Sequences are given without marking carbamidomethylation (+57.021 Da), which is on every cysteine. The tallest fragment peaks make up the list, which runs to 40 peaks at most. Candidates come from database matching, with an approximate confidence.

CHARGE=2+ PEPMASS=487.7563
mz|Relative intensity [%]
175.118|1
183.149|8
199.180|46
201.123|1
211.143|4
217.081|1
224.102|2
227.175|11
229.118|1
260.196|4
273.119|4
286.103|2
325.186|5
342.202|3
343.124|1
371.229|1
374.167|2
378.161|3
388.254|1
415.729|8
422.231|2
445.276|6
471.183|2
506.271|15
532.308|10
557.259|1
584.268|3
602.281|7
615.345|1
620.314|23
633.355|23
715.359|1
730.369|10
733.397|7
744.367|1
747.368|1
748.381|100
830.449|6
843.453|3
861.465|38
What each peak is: y1 +R = 175.118, y4 +PYA = 506.271, y5 +N = 620.314, y6 +I = 733.397, y7 +P = 830.449, y7(2+) = 415.729, b3-18 = 224.102
Suggested sequence: GSPINPYAR
Posterior probability: 99%
Alternatives: none
Modified residues: none
Bond coverage: 5 of 8
Measured neutral mass: 973.498 Da
Peptide ends: one end was not made by the enzyme

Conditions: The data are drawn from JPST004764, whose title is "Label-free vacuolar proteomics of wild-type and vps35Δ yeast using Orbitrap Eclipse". Derived from Saccharomyces cerevisiae. Experimental condition: strain: BY4741; material: isolated vacuoles; genotype: vps35 deletion; time: stationary phase. The proteins had been digested by trypsin. Setup: Orbitrap Eclipse, HCD.